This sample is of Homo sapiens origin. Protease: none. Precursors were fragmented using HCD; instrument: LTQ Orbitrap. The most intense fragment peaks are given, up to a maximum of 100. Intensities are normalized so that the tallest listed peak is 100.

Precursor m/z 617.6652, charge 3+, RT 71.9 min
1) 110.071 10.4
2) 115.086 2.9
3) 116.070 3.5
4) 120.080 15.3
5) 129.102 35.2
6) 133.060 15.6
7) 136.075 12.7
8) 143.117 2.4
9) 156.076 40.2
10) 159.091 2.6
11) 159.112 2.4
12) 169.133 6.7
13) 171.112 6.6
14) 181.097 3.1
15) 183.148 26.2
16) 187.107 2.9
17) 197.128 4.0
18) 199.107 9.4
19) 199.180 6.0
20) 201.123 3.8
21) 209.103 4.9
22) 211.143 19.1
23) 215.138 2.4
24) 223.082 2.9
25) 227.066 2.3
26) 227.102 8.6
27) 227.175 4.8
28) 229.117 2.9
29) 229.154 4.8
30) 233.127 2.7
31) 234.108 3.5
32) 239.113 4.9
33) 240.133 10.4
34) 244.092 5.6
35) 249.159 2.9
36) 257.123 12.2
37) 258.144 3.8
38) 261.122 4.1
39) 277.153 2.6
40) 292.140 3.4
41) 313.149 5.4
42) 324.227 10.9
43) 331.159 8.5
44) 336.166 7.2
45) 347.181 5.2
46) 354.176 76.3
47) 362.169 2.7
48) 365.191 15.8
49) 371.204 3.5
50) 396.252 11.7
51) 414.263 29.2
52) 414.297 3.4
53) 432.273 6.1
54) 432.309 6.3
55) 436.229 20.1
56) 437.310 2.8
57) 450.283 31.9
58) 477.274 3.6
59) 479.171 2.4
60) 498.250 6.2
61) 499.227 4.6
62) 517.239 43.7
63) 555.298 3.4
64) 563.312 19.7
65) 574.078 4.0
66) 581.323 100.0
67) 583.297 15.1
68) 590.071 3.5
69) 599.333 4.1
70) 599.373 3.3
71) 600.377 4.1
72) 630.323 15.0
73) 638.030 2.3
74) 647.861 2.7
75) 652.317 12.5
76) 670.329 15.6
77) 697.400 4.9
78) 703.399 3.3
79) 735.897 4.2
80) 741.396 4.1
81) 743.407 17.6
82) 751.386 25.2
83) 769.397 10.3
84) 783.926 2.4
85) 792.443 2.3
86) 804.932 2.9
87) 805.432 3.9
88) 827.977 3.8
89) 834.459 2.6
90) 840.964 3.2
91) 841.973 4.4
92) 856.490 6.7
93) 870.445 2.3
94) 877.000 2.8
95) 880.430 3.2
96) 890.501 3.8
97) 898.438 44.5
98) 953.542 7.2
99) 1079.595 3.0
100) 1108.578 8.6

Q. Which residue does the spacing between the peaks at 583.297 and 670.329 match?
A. With a residue mass of 87.032, serine (S) matches the gap of 87.032.

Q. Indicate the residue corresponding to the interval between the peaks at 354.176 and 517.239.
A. The peaks are 163.063 apart, matching tyrosine (Y) with residue mass 163.063.

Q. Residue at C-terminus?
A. Histidine (H).

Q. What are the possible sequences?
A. NLHAFSVEPLLIYPTH, very strong, 99%

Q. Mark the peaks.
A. 110.071 [imm H], 120.080 [imm F], 136.075 [imm Y], 156.076 [y1], 159.112 [int SV-CO], 171.112 [int PT-CO], 181.097 [int PT-H2O], 183.148 [int PL-CO], 187.107 [int SV], 199.107 [int PT], 199.180 [int LL-CO], 201.123 [int VE-CO], 209.103 [int HA], 211.143 [int PL], 227.102 [int EP], 227.175 [int LL], 229.117 [int VE], 233.127 [int YP-CO], 239.113 [y2-H2O], 249.159 [int IY-CO], 257.123 [y2], 261.122 [int YP], 277.153 [int IY], 324.227 [int PLL], 336.166 [y3-H2O], 347.181 [b3-H2O], 354.176 [y3], 362.169 [int YPT], 365.191 [b3], 436.229 [b4], 437.310 [int PLLI], 477.274 [y8++], 498.250 [b9++], 499.227 [y4-H2O], 517.239 [y4], 555.298 [a5], 583.297 [b5], 600.377 [int PLLIY], 630.323 [y5], 652.317 [b6-H2O], 670.329 [b6], 743.407 [y6], 751.386 [b7-H2O], 769.397 [b7], 856.490 [y7], 870.445 [a8], 880.430 [b8-H2O], 898.438 [b8], 953.542 [y8], 1108.578 [b10]

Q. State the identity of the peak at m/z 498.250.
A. mz=498.250; ion=b9++; description=the first 9 residues (NLHAFSVEP), charge 2+

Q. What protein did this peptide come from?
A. Procollagen galactosyltransferase 1 (COLGALT1, Q8NBJ5), residues 545 to 560.

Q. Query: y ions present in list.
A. y1, y2, y3, y4, y5, y6, y7 and y8.